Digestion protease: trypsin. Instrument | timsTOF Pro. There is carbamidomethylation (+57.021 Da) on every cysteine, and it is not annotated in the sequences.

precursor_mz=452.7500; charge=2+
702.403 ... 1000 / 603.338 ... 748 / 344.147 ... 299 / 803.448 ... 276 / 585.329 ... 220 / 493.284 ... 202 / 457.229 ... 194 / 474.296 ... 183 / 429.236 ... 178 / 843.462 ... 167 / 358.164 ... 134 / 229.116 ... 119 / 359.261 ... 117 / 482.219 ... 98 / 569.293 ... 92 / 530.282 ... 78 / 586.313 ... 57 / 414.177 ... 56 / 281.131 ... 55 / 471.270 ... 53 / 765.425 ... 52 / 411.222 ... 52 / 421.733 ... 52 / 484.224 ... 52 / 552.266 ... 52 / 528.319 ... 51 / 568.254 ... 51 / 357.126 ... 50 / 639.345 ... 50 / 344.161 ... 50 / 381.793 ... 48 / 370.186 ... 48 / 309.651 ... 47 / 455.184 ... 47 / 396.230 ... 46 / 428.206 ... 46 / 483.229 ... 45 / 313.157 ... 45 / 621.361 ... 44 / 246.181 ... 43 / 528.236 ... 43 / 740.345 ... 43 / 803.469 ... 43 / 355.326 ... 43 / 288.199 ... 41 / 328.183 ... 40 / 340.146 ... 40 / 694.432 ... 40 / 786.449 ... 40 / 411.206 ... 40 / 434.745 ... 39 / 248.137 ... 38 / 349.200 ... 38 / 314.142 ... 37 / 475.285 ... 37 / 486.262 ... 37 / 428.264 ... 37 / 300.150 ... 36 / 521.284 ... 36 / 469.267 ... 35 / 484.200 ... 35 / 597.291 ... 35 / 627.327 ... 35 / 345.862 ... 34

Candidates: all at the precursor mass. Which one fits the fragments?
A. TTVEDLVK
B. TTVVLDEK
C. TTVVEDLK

A (TTVEDLVK).

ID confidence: secure
Identified fragments: 702.403 = y6; 603.338 = y5; 344.147 = int(VED); 803.448 = y7; 585.329 = y5-H2O; 457.229 = int(VEDL); 474.296 = y4; 229.116 = int(VE); 359.261 = y3; 586.313 = y5-NH3; 246.181 = y2; 528.236 = b5-H2O